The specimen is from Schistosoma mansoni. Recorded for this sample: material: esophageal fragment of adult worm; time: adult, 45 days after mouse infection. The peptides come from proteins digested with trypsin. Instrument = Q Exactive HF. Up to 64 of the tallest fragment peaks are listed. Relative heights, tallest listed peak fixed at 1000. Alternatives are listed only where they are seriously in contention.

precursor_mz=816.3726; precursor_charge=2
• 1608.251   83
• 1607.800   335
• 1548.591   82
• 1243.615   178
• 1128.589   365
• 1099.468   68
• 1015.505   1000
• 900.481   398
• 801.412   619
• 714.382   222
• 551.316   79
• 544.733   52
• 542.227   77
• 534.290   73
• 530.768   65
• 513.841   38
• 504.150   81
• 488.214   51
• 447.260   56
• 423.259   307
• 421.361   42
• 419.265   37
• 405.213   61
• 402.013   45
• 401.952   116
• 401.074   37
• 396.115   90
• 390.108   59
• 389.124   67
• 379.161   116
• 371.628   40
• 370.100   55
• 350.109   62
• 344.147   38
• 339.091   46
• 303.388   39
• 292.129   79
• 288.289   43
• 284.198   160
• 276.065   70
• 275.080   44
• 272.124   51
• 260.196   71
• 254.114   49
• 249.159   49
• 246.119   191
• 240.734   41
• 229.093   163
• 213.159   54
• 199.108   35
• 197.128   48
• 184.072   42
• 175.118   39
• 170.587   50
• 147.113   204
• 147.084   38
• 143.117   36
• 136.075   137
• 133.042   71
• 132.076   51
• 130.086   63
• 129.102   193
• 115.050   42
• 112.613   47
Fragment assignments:
147.11: y1+
260.20: y2+
423.26: y3+
551.32: y4+
714.38: y5+
801.41: y6+
900.48: y7+
1015.51: y8+
1128.59: y9+
1243.62: y10+
115.05: b2+
229.09: b3+
389.12: b4+
504.15: b5+
129.10: y1-H2O+
130.09: y1-NH3+
534.29: y4-NH3+
275.08: int NC(cam)
276.07: int C(cam)D
292.13: int YQ
344.15: int DID
379.16: int SYQ
390.11: int NC(cam)D
405.21: int QYL
542.23: int SYQY
133.04: imm. C(cam)
136.08: imm. Y
Possible identities:
- GGNC(cam)DIDVSYQYLK | 99%
Mods: carbamidomethylation on C4
Molecular formula: C70H106N18O25S
Calculated mass: 1630.7297 Da
Bonds covered: 12 of 13
Protein: Tryptophan--tRNA ligase, cytoplasmic (G4VC69)
Location: 331-344
Measured neutral mass: 1630.731 Da
Order not shown by the fragments: none